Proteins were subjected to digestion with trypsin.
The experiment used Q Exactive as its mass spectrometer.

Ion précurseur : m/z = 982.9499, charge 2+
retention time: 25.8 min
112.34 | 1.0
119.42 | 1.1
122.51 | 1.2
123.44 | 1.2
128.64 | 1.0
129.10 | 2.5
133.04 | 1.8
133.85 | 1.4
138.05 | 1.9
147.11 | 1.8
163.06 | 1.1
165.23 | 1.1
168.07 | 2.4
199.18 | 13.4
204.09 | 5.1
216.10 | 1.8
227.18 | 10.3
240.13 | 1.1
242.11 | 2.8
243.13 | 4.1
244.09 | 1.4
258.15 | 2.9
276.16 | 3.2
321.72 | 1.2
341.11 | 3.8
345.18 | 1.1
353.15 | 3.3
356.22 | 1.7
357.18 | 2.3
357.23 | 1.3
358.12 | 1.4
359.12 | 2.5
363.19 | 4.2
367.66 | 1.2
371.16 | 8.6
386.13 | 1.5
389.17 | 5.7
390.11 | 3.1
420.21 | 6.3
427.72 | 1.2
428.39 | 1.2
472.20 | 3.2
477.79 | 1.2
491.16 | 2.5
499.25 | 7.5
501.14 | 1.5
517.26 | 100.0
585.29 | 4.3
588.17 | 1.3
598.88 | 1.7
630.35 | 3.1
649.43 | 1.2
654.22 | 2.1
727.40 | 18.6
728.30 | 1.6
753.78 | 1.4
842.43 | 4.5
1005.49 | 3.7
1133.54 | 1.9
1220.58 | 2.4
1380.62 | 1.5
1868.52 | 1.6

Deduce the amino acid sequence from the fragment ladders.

Given a precursor m/z of 982.9499 and a charge of 2+, the neutral mass equals 1963.885 Da.

Reading the y ions from the C-terminus, with water plus a proton (19.018) as the start:
y1 147.11: +128.09 = K
y2 276.16: +129.05 = E
y3 363.19: +87.03 = S
y4 420.21: +57.02 = G
y5 517.26: +97.05 = P
y6 630.35: +113.09 = L/I
y7 727.40: +97.05 = P
y8 842.43: +115.03 = D
y9 1005.49: +163.06 = Y
y10 1133.54: +128.05 = Q
y11 1220.58: +87.04 = S
Delta mass, final y ion to intact peptide (MH+): 744.31 = an unread stretch

From a start of one proton (1.007), the b ions read from the N-terminal end:
b2 227.18: +226.17 = tentatively L/I + L/I
b3 356.22: +129.04 = E
b5 585.29: +229.07 = a gap, perhaps D + N

b 585.29 plus y 1220.58 differs from the neutral mass plus two protons by 160.03 = C(+57.02)

What the steps support is {226.17}E{229.07}C[Carbamidomethyl]SQYDPLPGSEK; they leave the rest open. L is written for L/I.

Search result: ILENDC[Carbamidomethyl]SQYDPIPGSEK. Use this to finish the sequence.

Gap 226.17 -> IL (226.168)
Gap 229.07 -> ND (229.070)
The whole peptide comes to 1963.883 Da, against 1963.885 measured.

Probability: 99%
Matched peaks: 517.26 (y5), 727.40 (y7), 199.18 (a2), 227.18 (b2), 371.16 (int PGSE), 499.25 (y5-H2O), 420.21 (y4), 842.43 (y8), 585.29 (b5), 363.19 (y3), 243.13 (int LE), 341.11 (int END-H2O), 1005.49 (y9), 472.20 (int LEND), 276.16 (y2), 390.11 (int NDC[Carbamidomethyl]), 630.35 (y6), 258.15 (y2-H2O), 242.11 (int PGS), 359.12 (int END), 491.16 (int DC[Carbamidomethyl]SQ), 129.10 (y1-H2O), 1220.58 (y11), 357.18 (int LEN), 1133.54 (y10), 133.04 (imm. C(cam)), 147.11 (y1), 216.10 (int SQ), 356.22 (b3), 728.30 (b6-NH3), 244.09 (int EN), 345.18 (y3-H2O)